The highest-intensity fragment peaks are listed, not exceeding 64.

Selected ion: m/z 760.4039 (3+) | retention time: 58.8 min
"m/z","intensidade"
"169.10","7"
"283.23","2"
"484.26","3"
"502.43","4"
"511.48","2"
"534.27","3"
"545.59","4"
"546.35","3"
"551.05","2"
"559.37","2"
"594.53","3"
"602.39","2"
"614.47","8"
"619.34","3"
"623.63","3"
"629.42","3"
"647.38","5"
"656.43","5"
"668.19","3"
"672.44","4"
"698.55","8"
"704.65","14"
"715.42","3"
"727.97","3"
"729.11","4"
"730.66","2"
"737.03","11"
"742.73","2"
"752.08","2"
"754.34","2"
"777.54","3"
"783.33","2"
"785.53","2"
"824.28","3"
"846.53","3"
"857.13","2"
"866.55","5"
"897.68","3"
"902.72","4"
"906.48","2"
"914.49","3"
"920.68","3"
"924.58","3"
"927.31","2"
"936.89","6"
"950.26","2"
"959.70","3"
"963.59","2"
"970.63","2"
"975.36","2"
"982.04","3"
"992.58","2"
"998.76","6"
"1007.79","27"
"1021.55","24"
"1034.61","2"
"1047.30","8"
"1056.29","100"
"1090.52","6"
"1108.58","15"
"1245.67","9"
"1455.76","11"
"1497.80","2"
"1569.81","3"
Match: APPPIAYNPLHSPFYPLAASR
Posterior probability: 0.99
Modifications: none
Monoisotopic mass: 2278.1899 Da
Precursor mass error: -0.0 ppm
Intensity explained: 61%
Cleavages seen: 10 of 20
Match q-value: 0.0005
Interpreted peaks: 1056.29 = y19^2 | 1007.79 = y18^2 | 1021.55 = y9 | 1108.58 = y10 | 704.65 = y19^3 | 737.03 = y20^3 | 1455.76 = y13 | 1245.67 = y11 | 1047.30 = y19-H2O^2 | 169.10 = b2 | 777.54 = y7 | 924.58 = y8 | 1569.81 = y14 | 906.48 = y8-H2O | 752.08 = b14^2 | 785.53 = y14^2 | 1034.61 = b10

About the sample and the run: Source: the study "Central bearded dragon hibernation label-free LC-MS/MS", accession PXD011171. The sample material stems from Pogona vitticeps. Protease for the digest: trypsin. For these measurements the instrument was Orbitrap Fusion Lumos. Fragment tolerance: 0.5 m/z.